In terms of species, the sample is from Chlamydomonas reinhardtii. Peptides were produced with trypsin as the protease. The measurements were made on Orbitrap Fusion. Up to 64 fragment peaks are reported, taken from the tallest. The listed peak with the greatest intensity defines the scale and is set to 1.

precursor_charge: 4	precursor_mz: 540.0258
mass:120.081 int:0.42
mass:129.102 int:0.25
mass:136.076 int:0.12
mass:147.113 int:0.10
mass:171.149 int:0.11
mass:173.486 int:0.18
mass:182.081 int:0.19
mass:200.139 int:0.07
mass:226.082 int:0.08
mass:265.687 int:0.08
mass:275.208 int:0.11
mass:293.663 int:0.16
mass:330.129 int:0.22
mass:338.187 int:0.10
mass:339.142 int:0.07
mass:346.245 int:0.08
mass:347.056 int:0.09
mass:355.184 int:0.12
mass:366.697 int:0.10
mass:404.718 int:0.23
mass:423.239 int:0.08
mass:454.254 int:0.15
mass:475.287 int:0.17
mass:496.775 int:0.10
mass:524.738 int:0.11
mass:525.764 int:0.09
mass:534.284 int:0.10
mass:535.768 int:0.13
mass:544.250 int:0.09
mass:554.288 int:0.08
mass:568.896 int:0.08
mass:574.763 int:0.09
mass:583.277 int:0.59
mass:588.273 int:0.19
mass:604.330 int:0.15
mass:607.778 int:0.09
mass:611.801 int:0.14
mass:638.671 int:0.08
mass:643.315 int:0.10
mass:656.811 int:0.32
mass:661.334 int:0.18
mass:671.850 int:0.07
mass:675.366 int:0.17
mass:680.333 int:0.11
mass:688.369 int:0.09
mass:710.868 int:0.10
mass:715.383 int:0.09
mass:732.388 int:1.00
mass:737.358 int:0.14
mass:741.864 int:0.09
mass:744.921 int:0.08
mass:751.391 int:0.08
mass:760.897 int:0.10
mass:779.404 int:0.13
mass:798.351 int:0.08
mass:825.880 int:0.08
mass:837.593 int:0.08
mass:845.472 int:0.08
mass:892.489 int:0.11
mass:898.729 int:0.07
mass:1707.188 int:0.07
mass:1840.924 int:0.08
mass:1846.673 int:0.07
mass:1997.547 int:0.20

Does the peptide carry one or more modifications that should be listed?
No reportable modification.

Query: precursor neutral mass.
Neutral mass: 2156.074 Da; formula: (m/z − 1.00728) × 4.

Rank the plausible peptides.
NEHKEVVVDDFLGAEEAKK (prob. 0.99)

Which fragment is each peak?
mz,ion
120.081,imm F
129.102,y1-H2O
147.113,y1
200.139,int AK
226.082,b2-H2O
275.208,y2
293.663,y5-H2O²⁺
330.129,int VDD
338.187,y6²⁺
346.245,y3
366.697,y7²⁺
423.239,y8²⁺
475.287,y4
496.775,y9²⁺
525.764,b9²⁺
535.768,parent-NH3⁴⁺
554.288,y10²⁺
574.763,b10-NH3²⁺
583.277,b10²⁺
604.330,y5
611.801,y11²⁺
638.671,y17³⁺
656.811,b11²⁺
661.334,y12²⁺
675.366,y6
710.868,y13²⁺
732.388,y7
737.358,b6
741.864,b13²⁺
751.391,y14-H2O²⁺
845.472,y8

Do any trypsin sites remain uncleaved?
Cleavage was missed after K4 and K18, for a total of 2.

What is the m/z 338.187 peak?
The signal at m/z 338.187 corresponds to y6²⁺, namely the last 6 residues (AEEAKK), charge 2+.

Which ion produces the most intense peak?
m/z 732.388 is y7: the last 7 residues (GAEEAKK), charge 1+.

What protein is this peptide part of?
Soluble inorganic pyrophosphatase 2 (ppa2, Q949J1), residues 151 to 169.